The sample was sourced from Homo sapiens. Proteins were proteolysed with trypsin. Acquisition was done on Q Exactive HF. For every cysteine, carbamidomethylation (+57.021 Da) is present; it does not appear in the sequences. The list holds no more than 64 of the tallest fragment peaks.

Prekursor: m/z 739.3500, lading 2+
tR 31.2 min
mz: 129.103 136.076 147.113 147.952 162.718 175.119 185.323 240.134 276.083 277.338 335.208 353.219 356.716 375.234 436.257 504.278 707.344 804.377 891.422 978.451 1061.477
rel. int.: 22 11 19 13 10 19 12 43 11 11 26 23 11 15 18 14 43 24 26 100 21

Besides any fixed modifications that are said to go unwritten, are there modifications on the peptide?
Yes: cyclisation to pyroglutamate on the N-terminus and oxidation on M4.

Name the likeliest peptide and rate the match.
(pyro)-QKLM(ox)SSGNEESLR
ID confidence: 0.99
Alternative assignments: nothing close

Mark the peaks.
175.119 y1
375.234 y3
504.278 y4
804.377 y7
891.422 y8
978.451 y9
240.134 b2
353.219 b3
335.208 b3-H2O
436.257 b4-CH4SO

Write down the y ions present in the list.
y1, y3, y4, y7, y8 and y9.

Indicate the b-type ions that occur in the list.
b2 and b3.

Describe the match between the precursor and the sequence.
With a calculated m/z of 739.3512, the error comes to -1.6 ppm.